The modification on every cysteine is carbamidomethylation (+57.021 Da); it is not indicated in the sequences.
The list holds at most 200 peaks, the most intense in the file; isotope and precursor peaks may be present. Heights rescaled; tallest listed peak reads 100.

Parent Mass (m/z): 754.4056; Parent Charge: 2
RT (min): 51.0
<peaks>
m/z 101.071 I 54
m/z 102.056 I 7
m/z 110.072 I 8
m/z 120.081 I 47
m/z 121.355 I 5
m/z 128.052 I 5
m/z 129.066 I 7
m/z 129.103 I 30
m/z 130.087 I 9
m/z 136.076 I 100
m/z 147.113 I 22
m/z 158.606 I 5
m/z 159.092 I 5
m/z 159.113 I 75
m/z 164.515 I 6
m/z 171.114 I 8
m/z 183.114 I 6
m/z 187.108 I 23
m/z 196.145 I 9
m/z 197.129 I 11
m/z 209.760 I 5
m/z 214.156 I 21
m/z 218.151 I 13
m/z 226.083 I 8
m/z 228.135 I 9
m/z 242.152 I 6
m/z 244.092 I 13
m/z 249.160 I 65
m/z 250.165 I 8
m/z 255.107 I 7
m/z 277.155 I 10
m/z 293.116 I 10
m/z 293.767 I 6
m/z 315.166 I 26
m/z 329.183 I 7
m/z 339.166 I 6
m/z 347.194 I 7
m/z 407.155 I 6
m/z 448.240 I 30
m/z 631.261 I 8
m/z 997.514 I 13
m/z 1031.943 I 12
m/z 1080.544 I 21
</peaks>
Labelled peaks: y1 at 147.113; y2 at 218.151; y3 at 347.194; y4 at 448.240; b2 at 187.108; b3 at 315.166; y1-H2O at 129.103; y1-NH3 at 130.087; y3-H2O at 329.183; a2 at 159.113; int(QI-CO) at 214.156; int(EN-H2O) at 226.083; int(VQ) at 228.135; int(QI) at 242.152; int(EN) at 244.092; int(IY-CO) at 249.160; int(IY) at 277.155; int(YE) at 293.116; int(YEN) at 407.155; Imm-Q at 101.071; Imm-E at 102.056; Imm-Y at 136.076; int(IY-CO) iso1 at 250.165
Rank 1: SVQIYENLITEAK, 0.99
Precursor error: +2.4 ppm; Backbone bonds with an ion: 6 of 12; Protein match: NADH dehydrogenase (Quinone) (TPE_0918, S6A890); Precursor neutral mass: 1506.797 Da

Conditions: Recorded for this sample: organism: Treponema pedis; material: cell pellet. Proteins were proteolysed with trypsin. The spectra were recorded on Q Exactive.